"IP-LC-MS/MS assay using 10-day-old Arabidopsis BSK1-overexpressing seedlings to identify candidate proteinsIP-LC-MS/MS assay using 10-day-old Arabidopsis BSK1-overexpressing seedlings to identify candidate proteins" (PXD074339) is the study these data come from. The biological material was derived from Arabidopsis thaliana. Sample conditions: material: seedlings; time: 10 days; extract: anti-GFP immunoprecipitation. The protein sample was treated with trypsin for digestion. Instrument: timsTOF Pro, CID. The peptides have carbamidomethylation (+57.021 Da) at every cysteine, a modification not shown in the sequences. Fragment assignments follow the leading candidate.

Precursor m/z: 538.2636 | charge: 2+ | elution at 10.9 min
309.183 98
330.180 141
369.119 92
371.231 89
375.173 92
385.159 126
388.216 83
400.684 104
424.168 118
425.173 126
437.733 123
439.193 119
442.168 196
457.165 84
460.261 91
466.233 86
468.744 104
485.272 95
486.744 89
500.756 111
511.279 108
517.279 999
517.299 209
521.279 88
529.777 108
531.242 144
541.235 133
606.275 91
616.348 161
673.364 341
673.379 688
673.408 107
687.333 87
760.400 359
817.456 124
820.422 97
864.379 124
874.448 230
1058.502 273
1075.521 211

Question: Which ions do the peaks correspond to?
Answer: 460.261 (y4), 517.279 (y5 +G), 616.348 (y6 +V), 673.364 (y7 +G), 760.400 (y8 +S), 874.448 (y10 +GG), 437.733 (y10^2), 466.233 (y11^2 +G), 442.168 (b7-H2O), 541.235 (b8-H2O), 1075.521 (precursor)

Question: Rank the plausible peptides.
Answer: SGGGGSGVGDVAR - 99%